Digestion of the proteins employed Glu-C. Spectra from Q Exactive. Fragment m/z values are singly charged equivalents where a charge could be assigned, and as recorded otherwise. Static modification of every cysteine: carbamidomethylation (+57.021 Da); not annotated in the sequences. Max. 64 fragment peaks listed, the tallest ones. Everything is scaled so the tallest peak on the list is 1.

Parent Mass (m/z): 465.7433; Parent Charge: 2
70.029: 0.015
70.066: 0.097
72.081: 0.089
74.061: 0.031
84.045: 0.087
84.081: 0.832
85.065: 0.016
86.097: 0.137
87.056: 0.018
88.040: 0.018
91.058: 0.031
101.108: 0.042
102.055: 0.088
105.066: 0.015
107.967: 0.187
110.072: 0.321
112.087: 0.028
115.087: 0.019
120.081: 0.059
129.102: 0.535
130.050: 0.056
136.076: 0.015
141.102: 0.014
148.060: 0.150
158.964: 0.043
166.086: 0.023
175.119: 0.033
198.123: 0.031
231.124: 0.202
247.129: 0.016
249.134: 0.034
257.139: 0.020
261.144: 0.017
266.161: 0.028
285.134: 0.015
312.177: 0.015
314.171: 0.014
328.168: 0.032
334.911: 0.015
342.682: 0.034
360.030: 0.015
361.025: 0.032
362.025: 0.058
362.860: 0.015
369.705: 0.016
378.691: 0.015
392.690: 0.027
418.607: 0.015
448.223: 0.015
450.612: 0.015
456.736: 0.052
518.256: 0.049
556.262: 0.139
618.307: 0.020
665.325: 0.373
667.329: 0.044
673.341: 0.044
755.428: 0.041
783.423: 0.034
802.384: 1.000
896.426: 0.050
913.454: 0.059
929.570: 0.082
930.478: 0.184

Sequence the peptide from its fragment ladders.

Neutral mass 929.472 Da (precursor m/z 465.7433, 2+).

The y-ion series, read from the C-terminus, with a start of 19.018 (water plus a proton):
y1 148.060: +129.042 = E
y2 247.129: +99.069 = V
y4 518.256: +271.127 = tentatively D + R, order unknown
y5 665.325: +147.069 = F
y6 802.384: +137.059 = H
Final y -> MH+: 128.10 = K

b ladder, read from the N-terminal end, beginning with a proton (1.007):
b2 266.161: +265.154 = tentatively H + K, order unknown
b? 783.423: +517.262 = unidentified residues
MH+ - H2O - last b ion: 129.05 = E

Together the steps give KHF(271.127 Da)VE, with each open stretch written as its mass.

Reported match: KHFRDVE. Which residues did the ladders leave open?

Gap 271.127 -> RD (271.128)
Its calculated mass is 929.472 Da, and the precursor gives 929.472.

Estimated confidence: 0.99
Matched peaks: 148.060 = y1, 247.129 = y2, 518.256 = y4, 665.325 = y5, 802.384 = y6, 266.161 = b2, 342.682 = b5 2+, 783.423 = b6, 130.050 = y1-H2O, 392.690 = y6-H2O 2+, 249.134 = b2-NH3, 667.329 = b5-NH3, 101.108 = a1, 755.428 = a6, 456.736 = precursor-H2O 2+, 930.478 = precursor, 257.139 = int HF-CO, 285.134 = int HF, 556.262 = int HFRD, 72.081 = immonium V, 84.045 = immonium E-H2O, 84.081 = immonium K-NH3, 88.040 = immonium D, 102.055 = immonium E, 110.072 = immonium H, 112.087 = immonium R-NH3, 120.081 = immonium F